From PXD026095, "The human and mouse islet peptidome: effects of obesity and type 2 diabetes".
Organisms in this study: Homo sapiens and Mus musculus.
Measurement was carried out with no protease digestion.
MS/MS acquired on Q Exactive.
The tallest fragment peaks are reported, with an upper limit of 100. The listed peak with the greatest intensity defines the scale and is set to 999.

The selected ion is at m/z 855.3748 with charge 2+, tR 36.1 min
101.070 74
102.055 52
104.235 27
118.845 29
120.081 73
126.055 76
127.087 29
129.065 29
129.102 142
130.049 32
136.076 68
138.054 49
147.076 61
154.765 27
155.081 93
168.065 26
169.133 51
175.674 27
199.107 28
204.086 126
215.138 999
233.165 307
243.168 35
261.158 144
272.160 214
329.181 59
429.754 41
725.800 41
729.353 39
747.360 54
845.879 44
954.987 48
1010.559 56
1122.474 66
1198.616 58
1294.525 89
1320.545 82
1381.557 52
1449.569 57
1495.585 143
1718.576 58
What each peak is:
* 215.138 = y2
* 272.160 = y3
* 329.181 = y4
* 1320.545 = y14
* 1449.569 = y15
* 261.158 = b2
* 747.360 = b7
* 1122.474 = b10
* 1294.525 = b12
* 1381.557 = b13
* 1495.585 = b15
* 729.353 = b7-H2O
* 233.165 = a2
* 127.087 = internal GP-CO
* 155.081 = internal GP
* 101.070 = immonium Q
* 102.055 = immonium E
* 120.081 = immonium F
Possible peptides: {"FLEGGKDSC[+57.0215]QGDSGGPV": "firm"}
Chemical formula: C70H108N20O28S | Error: -0.7 ppm | Backbone bonds with an ion: 8 of 16 | Precursor neutral mass: 1708.735 Da | Residues whose order the peaks leave open: F1-L2, G4-D7, S8-Q10, G11-D12, P16-V17